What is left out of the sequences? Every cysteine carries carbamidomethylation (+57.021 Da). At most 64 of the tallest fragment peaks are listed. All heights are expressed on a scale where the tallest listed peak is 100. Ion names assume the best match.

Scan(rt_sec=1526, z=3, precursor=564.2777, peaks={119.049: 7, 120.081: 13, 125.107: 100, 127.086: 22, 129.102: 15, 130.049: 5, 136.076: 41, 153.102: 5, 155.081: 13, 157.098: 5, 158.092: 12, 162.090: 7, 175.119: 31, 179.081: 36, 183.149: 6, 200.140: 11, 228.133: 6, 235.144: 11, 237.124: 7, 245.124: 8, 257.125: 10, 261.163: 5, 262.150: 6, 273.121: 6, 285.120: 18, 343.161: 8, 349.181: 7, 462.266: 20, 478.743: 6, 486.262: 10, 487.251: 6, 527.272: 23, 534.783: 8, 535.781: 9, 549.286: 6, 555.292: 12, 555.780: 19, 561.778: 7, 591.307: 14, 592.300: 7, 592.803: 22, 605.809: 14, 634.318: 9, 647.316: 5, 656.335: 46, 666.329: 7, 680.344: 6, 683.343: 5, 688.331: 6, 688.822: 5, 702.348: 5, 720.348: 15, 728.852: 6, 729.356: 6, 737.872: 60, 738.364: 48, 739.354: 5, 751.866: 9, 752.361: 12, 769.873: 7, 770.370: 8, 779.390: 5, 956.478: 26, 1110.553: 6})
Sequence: no reliable match
Neutral mass: 1689.811 Da

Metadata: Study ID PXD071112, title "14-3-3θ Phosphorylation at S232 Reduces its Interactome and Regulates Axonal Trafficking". The sample under study is from Mus musculus. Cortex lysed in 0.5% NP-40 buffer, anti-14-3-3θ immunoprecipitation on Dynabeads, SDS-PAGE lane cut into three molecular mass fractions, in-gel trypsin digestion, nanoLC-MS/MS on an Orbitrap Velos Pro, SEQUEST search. Sample conditions: material: cerebral cortex; genotype: 14-3-3θ S232D knock-in; sex: male; time: 3 months of age; extract: anti-14-3-3θ immunoprecipitation. Protein cleavage by trypsin. Mass spectrometer LTQ Orbitrap Velos, fragmentation HCD.